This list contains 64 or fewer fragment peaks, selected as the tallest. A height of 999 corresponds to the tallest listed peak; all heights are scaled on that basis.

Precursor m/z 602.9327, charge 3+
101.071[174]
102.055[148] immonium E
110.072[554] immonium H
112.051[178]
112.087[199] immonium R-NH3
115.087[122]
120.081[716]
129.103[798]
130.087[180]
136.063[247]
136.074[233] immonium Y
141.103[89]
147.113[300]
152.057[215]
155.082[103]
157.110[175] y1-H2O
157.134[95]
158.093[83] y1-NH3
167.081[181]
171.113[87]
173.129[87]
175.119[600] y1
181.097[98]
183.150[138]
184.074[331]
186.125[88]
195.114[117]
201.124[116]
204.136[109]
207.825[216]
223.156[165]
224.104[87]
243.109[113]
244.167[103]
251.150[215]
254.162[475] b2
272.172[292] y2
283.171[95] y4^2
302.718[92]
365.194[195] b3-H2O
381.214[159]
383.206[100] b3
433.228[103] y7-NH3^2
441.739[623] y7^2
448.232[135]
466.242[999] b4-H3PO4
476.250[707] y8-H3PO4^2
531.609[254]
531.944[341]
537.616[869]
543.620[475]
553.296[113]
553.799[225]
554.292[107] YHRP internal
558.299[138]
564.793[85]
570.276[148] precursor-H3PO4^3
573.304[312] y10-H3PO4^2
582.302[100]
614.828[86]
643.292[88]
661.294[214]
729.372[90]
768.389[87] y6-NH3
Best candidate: RPET[Phospho]PPS[Phospho]PGYHRPR
Probability correct: 0.99
Not ruled out: none found
Modified residues: phosphorylation on T4 and phosphorylation on S7
Elemental formula: C72H113N25O26P2
Theoretical neutral mass: 1805.7764 Da
Mass error: -0.1 ppm
Bond coverage: 6 of 13
Residues the ladder does not order: R1-P2, T4-S7, P8-Y10, H11-R12

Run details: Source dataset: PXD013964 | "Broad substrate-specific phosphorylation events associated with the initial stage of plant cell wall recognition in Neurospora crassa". The sample was obtained from Neurospora crassa. Experimental condition: strain: FGSC 2489; genotype: wild type; medium: Vogel's salts, pre-grown on 2% sucrose; treatment: D-xylose; dose: 2 mM; time: 2 minute; extract: IMAC phosphopeptide enrichment. What were the spectra measured on? Q Exactive.